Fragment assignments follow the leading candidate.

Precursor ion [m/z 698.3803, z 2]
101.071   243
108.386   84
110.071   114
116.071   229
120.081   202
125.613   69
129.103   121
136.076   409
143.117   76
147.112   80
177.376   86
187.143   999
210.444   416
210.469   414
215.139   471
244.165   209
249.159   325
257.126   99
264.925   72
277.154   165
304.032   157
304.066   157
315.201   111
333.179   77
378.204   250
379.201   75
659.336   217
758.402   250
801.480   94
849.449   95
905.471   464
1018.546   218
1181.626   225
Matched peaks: 147.112 [y1] | 244.165 [y2] | 315.201 [y3] | 659.336 [y6] | 758.402 [y7] | 905.471 [y8] | 1018.546 [y9] | 1181.626 [y10] | 215.139 [b2] | 378.204 [b3] | 129.103 [y1-H2O] | 187.143 [a2] | 249.159 [IY-CO internal] | 277.154 [IY internal] | 120.081 [Imm-F] | 136.076 [Imm-Y]
Match: TIYLFVENTAPK
Conf.: confident
Monoisotopic mass: 1394.7446 Da; Precursor error: +1.1 ppm; Intensity explained: 65%; Cleavages seen: 8 of 11; Source protein: Autophagy-related protein (TGME49_254120, A0A125YKY6); Protein positions: 83-94; Protein's organism: Toxoplasma gondii; Observed mass: 1394.746 Da

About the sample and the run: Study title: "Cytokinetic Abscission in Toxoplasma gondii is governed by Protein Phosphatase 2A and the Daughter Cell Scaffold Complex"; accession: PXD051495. The sample under study is from Toxoplasma gondii. enzyme=trypsin. Acquisition instrument: Q Exactive HF.